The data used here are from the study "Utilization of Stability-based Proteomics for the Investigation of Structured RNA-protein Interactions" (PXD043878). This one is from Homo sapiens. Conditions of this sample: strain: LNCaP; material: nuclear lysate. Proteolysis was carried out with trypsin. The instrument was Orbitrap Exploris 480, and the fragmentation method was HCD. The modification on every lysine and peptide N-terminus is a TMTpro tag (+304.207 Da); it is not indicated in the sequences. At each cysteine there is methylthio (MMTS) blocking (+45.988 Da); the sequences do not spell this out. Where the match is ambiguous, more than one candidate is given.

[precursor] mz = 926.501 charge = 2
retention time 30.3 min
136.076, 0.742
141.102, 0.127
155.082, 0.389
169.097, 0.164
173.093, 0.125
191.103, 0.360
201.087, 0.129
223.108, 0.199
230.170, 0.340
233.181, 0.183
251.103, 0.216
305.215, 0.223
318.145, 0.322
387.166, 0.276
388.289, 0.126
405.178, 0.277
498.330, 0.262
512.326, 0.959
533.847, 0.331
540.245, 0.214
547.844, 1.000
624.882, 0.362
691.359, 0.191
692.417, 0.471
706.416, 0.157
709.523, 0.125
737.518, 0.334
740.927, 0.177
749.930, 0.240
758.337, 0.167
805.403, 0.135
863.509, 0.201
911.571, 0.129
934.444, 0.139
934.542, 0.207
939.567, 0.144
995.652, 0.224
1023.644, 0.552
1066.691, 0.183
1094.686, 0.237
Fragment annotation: 191.103 is y2; 758.337 is y7; 737.518 is b1; 1023.644 is b4; 1094.686 is b5; 624.882 is b7^2+; 706.416 is b8^2+; 749.930 is b9^2+; 173.093 is y2-18; 740.927 is b9-18^2+; 709.523 is a1; 995.652 is a4; 1066.691 is a5; 318.145 is int PGY; 405.178 is int PGYS; 136.076 is imm. Y; 305.215 is tag ion
Leading candidate: KTGQAPGYSYTA, probability 99%
Modified residues: only the fixed ones
Molecular formula: C71[13C]14H132N16[15N]4O25
Calculated monoisotopic mass: 1851.0024 Da
Protein match: Cytochrome c (CYCS, P99999)
Location: 40-51
Organism: Homo sapiens
Observed mass: 1850.987 Da